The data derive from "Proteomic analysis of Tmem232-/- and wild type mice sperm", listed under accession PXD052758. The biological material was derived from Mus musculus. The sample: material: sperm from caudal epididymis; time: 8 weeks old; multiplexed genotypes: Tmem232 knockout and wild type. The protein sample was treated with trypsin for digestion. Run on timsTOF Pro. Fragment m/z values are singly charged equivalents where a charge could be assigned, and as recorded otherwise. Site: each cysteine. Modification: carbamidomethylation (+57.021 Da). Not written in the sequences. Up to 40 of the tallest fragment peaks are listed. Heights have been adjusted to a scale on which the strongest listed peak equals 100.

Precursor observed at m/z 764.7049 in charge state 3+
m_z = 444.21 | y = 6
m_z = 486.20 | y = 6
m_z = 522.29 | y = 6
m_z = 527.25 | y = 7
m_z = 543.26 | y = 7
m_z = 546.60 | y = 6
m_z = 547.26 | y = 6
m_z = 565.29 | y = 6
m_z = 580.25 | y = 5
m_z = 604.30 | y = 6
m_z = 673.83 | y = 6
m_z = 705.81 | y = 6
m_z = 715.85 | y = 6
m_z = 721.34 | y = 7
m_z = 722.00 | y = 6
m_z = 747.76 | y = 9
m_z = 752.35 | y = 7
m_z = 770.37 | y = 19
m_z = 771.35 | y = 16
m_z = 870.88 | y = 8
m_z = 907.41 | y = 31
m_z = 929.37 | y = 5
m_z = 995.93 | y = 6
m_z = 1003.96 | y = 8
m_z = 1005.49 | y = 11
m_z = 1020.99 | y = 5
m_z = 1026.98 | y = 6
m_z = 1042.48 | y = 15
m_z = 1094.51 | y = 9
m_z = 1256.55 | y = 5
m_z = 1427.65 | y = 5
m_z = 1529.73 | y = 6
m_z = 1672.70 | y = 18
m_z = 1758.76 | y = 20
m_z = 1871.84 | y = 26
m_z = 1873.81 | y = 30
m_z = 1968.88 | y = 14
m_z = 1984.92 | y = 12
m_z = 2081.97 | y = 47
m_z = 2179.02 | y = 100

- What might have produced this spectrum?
  LPPIISEDGNYSVHQNSHER [99%]

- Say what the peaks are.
  - 2179.02: y_19
- 2081.97: y_18
- 907.41: y_7
- 1871.84: y_16
- 1758.76: y_15
- 770.37: y_6
- 1984.92: y_17
- 870.88: y_15-18^2
- 752.35: y_6-18
- 547.26: y_9^2
- 705.81: y_12-17^2
- 1427.65: y_12

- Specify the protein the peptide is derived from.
  Sperm microtubule inner protein 11 (Spmip11, Q8CDT5), residues 36 to 55.

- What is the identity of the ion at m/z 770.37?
  The ion y_6 gives the peak at m/z 770.37; it corresponds to the last 6 residues (QNSHER), charge 1+.

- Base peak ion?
  Assignment for m/z 2179.02: y_19, i.e. the last 19 residues (PPIISEDGNYSVHQNSHER), charge 1+.

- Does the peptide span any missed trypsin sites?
  Count: 0.